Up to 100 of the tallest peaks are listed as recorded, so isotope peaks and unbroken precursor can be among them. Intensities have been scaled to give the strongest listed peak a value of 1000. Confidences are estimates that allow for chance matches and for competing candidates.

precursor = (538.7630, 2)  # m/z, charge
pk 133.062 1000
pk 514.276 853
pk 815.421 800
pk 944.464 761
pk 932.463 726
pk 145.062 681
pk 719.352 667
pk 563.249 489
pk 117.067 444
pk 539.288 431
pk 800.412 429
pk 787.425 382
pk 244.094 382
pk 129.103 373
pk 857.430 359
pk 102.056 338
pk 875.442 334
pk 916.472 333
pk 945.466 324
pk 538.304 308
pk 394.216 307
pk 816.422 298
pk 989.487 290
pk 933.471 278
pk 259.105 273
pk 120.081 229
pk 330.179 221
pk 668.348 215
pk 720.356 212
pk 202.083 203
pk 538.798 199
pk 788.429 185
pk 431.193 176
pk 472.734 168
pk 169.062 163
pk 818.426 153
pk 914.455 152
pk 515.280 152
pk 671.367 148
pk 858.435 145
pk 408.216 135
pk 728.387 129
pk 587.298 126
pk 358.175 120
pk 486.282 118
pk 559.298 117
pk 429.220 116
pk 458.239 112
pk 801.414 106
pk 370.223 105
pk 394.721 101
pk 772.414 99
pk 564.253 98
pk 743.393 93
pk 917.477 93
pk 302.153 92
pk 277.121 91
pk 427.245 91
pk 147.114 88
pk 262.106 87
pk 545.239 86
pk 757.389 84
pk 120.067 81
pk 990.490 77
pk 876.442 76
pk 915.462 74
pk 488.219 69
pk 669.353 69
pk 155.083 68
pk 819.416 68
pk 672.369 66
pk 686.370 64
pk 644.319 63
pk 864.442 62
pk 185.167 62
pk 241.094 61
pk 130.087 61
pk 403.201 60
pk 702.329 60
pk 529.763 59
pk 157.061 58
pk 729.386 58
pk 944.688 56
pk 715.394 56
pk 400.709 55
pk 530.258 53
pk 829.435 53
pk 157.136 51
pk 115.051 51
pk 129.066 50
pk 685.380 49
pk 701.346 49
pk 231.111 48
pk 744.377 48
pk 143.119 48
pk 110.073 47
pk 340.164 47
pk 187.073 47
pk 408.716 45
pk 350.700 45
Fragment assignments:
m/z 133.062: y2 +GG
m/z 262.106: y3 +E
m/z 563.249: y6 +PGF
m/z 719.352: y7 +R
m/z 818.426: y8 +V
m/z 875.442: y9 +G
m/z 932.463: y10 +G
m/z 989.487: y11 +G
m/z 145.062: b2 +SG
m/z 202.083: b3 +G
m/z 259.105: b4 +G
m/z 358.175: b5 +V
m/z 514.276: b6 +R
m/z 668.348: b8 +PG
m/z 815.421: b9 +F
m/z 408.216: b9++
m/z 944.464: b10 +E
m/z 472.734: b10++
m/z 115.051: y2-H2O
m/z 244.094: y3-H2O
m/z 545.239: y6-H2O
m/z 701.346: y7-H2O
m/z 702.329: y7-NH3
m/z 800.412: y8-H2O
m/z 400.709: y8-H2O++
m/z 857.430: y9-H2O
m/z 429.220: y9-H2O++
m/z 914.455: y10-H2O
m/z 241.094: b4-H2O
m/z 340.164: b5-H2O
m/z 117.067: a2
m/z 231.111: a4
m/z 330.179: a5
m/z 486.282: a6
m/z 787.425: a9
m/z 916.472: a10
m/z 155.083: internal PG
m/z 169.062: internal EG-H2O
m/z 187.073: internal EG
m/z 277.121: internal FE
m/z 302.153: internal PGF
m/z 370.223: internal GGVR
m/z 431.193: internal PGFE
m/z 488.219: internal PGFEG
m/z 102.056: imm(E)
m/z 120.081: imm(F)
m/z 408.716: b9++ 13C
m/z 515.280: b6 13C
m/z 564.253: y6 13C
m/z 669.353: b8 13C
m/z 720.356: y7 13C
m/z 788.429: a9 13C
m/z 801.414: y8-H2O 13C
m/z 816.422: b9 13C
m/z 858.435: y9-H2O 13C
m/z 876.442: y9 13C
m/z 915.462: y10-H2O 13C
m/z 917.477: a10 13C
m/z 933.471: y10 13C
m/z 945.466: b10 13C
m/z 990.490: y11 13C
Peptide: SGGGVRPGFEGG
Certainty: firm
PTMs: none
Formula: C45H69N15O16
Monoisotopic mass: 1075.5047 Da
Precursor mass error: +6.3 ppm
Explained intensity: 78%
Backbone bonds with an ion: 9 of 11
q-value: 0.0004
Measured neutral mass: 1075.511 Da
Cleavage: one end was not made by the enzyme
Order not shown by the fragments: P7-G8

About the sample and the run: The sample was taken from Desulfofundulus sp. TPOSR. Sample conditions: strain: TPOSR (DSM 110707); genome: GCF_011393055.1; material: cells; treatment: methanol (20 mM) as electron donor; time: mid-exponential phase. Protease: trypsin. The peptide ions were fragmented by HCD; the mass spectrometer was Orbitrap Exploris 480.